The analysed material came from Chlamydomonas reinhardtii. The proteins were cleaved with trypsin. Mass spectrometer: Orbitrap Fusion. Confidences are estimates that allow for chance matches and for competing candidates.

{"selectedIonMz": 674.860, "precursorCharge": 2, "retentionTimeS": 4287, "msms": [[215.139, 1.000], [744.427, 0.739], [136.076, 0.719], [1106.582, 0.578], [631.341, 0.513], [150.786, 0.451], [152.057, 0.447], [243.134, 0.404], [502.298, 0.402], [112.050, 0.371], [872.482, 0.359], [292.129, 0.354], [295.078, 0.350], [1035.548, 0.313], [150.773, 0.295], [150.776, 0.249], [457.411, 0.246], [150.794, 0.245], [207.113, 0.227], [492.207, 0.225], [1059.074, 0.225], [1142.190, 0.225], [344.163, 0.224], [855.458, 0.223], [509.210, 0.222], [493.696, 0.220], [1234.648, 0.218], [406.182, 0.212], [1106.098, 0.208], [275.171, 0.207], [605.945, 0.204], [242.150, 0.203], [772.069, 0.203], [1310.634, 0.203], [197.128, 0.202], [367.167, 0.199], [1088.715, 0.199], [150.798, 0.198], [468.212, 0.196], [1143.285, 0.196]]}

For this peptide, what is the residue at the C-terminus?
It is lysine (K).

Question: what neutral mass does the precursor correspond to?
Mass (neutral) 1347.705 Da, computed as (m/z − 1.00728) × 2.

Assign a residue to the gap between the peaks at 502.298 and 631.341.
The distance between the peaks is 129.043, which fits the residue mass of glutamate (E), 129.043.

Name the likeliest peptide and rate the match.
- ELAYQIEGGLQK, probability 99%

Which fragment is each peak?
136.08 [imm Y], 215.14 [a2], 242.15 [internal-QI], 243.13 [b2], 275.17 [y2], 292.13 [internal-YQ], 502.30 [y5], 631.34 [y6], 744.43 [y7], 855.46 [y8-NH3], 872.48 [y8], 1035.55 [y9], 1106.58 [y10]